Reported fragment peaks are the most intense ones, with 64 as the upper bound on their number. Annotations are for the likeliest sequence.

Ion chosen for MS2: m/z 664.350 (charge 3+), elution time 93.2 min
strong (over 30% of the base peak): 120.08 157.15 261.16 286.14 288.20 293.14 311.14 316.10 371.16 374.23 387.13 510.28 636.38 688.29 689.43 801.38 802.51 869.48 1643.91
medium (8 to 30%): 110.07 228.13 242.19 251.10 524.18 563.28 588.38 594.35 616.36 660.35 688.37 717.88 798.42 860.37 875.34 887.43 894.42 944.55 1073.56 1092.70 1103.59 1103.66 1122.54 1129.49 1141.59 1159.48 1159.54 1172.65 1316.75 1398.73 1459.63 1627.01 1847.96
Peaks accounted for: {"y2": 261.16, "y3": 374.23, "y6": 689.43, "y7": 802.51, "b7": 688.29, "b8": 801.38, "y11-H2O": 1172.65}
Sequence: LAGADMEISATELTTILNK
Chance of being right: 90%
Modifications: none | Molecular formula: C85H147N21O31S | Theoretical neutral mass: 1990.0293 Da | Intensity explained: 19% | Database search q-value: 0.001 | Neutral mass: 1990.028 Da

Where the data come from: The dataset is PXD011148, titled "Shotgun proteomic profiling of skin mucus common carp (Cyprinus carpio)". organism=Cyprinus carpio. Conditions of this sample: material: skin mucus; treatment: non-exposed control; group: non-exposed control. Proteins were digested with trypsin. Run on TripleTOF 5600.